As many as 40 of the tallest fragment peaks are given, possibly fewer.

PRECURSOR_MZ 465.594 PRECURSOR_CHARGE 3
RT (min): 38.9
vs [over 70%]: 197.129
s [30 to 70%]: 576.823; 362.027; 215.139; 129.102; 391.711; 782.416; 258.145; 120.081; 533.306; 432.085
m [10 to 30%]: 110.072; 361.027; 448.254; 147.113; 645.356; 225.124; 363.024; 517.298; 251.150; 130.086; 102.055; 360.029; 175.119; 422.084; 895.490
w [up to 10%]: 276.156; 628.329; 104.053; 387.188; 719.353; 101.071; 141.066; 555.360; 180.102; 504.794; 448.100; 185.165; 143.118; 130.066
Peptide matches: {"ELSGLLHQLQEK": "99%"}
Elemental formula: C61H103N17O20
Monoisotopic mass: 1393.7565 Da
Share of listed intensity explained: 58%
Backbone bonds with an ion: 9 of 11
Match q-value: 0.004
Protein match: Kinectin (Ktn1, Q61595)
Location: 329-340
Precursor neutral mass: 1393.760 Da
Termini: one end was not made by the enzyme
Order taken from the database: E1-L2, L9-Q10
What each peak is:
101.071  Imm-Q
102.055  a1
110.072  Imm-H
129.102  y1-H2O
130.066  y2-NH3^2+
130.086  y1-NH3
147.113  y1
215.139  a2
225.124  b2-H2O
251.150  internal LH
258.145  y2-H2O
276.156  y2
387.188  b4
391.711  y6^2+
448.254  y7^2+
504.794  y8^2+
517.298  y4
533.306  y9^2+
576.823  y10^2+
628.329  y5-NH3
645.356  y5
782.416  y6

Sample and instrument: Origin (species): Mus musculus. Sample details: strain: B16F10; material: cells; genotype: stable expression of TurboID-MFN2; extract: streptavidin pull-down of biotinylated proteins. Cleaved with trypsin. Acquisition: HCD on Q Exactive.